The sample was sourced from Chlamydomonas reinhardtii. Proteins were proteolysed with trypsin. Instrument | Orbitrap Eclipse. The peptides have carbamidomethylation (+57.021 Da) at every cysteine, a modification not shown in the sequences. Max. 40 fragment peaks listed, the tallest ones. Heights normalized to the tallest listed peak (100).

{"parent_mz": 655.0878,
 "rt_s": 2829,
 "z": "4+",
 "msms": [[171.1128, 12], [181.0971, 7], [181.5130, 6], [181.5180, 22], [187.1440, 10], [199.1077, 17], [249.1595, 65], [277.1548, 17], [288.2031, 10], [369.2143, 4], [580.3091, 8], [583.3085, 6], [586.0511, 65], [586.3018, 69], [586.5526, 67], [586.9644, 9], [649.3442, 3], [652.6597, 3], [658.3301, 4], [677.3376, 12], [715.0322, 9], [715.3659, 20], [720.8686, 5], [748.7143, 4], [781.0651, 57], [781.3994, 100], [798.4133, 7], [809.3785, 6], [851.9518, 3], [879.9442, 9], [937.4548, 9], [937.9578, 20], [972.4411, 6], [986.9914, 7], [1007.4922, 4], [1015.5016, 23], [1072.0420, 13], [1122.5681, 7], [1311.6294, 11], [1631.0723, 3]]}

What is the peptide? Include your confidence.
YIPTIGVDYGVKPNKYNDYELR, 99%

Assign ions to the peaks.
249.1595 a2; 277.1548 b2; 288.2031 y2; 369.2143 PTIG internal; 580.3091 y4; 583.3085 PTIGVD internal; 586.0511 y20^4+; 586.3018 y20^4+ isotope; 586.5526 y20^4+ 2nd isotope; 586.9644 y14^3+; 658.3301 y16^3+; 677.3376 y17^3+; 715.0322 y18^3+; 715.3659 y18^3+ isotope; 748.7143 y19^3+; 781.0651 y20^3+; 781.3994 y20^3+ isotope; 798.4133 y13^2+; 809.3785 y6; 879.9442 y14^2+; 937.4548 y15^2+; 972.4411 y7; 986.9914 y16^2+; 1015.5016 y17^2+; 1072.0420 y18^2+; 1122.5681 y19^2+; 1311.6294 y10